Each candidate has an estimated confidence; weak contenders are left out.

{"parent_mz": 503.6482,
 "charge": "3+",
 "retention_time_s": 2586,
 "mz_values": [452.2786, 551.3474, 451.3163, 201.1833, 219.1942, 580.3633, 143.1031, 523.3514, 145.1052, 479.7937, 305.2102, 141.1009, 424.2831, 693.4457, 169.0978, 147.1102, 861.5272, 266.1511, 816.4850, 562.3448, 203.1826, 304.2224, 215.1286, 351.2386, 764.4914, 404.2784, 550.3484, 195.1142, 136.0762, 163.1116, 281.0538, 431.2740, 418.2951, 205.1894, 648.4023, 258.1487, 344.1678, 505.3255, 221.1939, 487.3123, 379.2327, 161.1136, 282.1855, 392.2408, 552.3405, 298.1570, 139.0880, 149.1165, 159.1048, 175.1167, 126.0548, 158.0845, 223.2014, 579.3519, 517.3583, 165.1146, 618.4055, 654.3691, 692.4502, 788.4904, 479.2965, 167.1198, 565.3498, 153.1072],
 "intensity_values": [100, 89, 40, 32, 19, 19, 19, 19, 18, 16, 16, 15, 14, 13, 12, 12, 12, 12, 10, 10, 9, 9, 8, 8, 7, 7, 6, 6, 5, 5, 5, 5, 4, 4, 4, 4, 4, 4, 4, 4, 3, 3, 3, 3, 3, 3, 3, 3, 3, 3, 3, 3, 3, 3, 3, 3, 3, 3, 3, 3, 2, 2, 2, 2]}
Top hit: [iTRAQ8plex]-FVPPALEK[iTRAQ8plex]
Probability correct: 0.99
Formula: C58[13C]14H117N15[15N]2O17; Calculated monoisotopic mass: 1507.9224 Da; Bond coverage: 7 of 7; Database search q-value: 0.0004; From protein: NAD(P)H-hydrate epimerase (NAXE, Q8NCW5); Organism: Homo sapiens; Neutral mass: 1507.923 Da
Annotated peaks: y1 at 451.3163; y2 at 580.3633; y3 at 693.4457; y4 at 764.4914; y5 at 861.5272; y5²⁺ at 431.2740; y6²⁺ at 479.7937; b1 at 452.2786; b2 at 551.3474; b3 at 648.4023; b5 at 816.4850; y2-H2O at 562.3448; a1 at 424.2831; a2 at 523.3514; a5 at 788.4904; internal PA-CO at 141.1009; internal PA at 169.0978; internal PP at 195.1142; internal PPA at 266.1511; internal PPAL at 379.2327; whole tag at 305.2102

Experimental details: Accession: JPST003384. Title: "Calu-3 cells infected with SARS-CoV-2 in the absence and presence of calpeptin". Sample organism: Homo sapiens. Protease used: trypsin. MS instrument: TripleTOF 5600.